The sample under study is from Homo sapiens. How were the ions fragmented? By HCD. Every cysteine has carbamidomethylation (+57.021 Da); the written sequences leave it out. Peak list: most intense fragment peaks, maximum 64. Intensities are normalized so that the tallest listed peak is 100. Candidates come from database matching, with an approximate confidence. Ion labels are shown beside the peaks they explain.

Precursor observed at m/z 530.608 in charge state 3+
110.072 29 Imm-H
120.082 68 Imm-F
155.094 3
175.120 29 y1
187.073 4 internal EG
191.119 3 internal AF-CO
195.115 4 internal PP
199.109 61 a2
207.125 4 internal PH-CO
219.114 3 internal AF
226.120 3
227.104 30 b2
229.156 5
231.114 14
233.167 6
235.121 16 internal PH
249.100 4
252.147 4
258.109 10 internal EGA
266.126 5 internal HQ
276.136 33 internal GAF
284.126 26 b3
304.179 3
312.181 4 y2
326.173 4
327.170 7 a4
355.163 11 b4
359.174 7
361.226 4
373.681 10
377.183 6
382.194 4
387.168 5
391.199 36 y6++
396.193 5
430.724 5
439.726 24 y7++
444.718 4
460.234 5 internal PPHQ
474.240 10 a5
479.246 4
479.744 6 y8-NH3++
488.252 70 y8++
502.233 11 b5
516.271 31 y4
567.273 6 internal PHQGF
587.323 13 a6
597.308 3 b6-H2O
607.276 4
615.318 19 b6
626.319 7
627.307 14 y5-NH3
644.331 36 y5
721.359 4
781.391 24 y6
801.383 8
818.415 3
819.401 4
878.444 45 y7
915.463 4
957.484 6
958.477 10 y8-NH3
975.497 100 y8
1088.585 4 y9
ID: PEGAFLPPHQGFHR, probability 99%
Elemental formula: C74H104N22O18
Monoisotopic mass: 1588.7899 Da
Intensity explained: 85%
Organism: Homo sapiens
Observed mass: 1588.802 Da